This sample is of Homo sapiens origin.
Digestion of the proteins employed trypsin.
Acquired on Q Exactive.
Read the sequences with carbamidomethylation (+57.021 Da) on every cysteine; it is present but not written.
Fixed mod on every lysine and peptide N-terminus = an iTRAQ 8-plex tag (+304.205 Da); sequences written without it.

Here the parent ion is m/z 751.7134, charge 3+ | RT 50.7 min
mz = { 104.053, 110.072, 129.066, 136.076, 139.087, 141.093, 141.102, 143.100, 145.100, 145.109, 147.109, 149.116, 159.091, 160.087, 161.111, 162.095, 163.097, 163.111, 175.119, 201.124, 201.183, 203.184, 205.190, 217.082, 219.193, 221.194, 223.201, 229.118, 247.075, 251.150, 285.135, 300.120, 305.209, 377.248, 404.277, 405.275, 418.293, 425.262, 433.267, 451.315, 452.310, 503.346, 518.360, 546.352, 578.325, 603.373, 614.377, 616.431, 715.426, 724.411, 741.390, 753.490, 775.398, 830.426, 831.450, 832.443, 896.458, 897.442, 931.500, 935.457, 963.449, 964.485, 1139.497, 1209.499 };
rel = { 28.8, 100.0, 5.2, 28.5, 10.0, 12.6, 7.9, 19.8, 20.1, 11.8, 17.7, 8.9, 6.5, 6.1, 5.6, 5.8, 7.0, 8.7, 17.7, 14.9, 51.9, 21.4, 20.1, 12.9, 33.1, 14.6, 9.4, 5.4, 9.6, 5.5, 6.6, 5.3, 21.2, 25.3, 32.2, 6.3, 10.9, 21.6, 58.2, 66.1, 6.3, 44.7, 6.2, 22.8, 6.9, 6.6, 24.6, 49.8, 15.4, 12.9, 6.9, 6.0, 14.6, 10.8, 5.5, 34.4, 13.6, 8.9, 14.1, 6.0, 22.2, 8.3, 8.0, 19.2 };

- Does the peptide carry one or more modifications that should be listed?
  Modifications to report: none.

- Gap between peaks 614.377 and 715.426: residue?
  Taking the difference yields 101.049, in agreement with threonine (T), residue mass 101.048.

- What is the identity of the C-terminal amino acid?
  Residue: lysine (K).

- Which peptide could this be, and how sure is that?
  QIGGDGMMDITDTYK (prob. 0.99)

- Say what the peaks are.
  imm. M at 104.053, imm. Y at 136.076, whole tag at 305.209, a(1) at 405.275, b(1) at 433.267, y(1) at 451.315, a(2) at 518.360, b(2) at 546.352, b(3) at 603.373, y(2) at 614.377, y(3) at 715.426, b(6) at 832.443, y(5) at 931.500

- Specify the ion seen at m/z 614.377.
  The ion y(2) gives the peak at m/z 614.377; it corresponds to the last 2 residues (YK), charge 1+.

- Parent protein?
  Coagulation factor XIII A chain (F13A1, P00488), residues 469 to 483.

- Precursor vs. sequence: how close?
  Calculated m/z 751.7166 implies an error of -4.2 ppm.

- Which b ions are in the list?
  b1, b2, b3 and b6.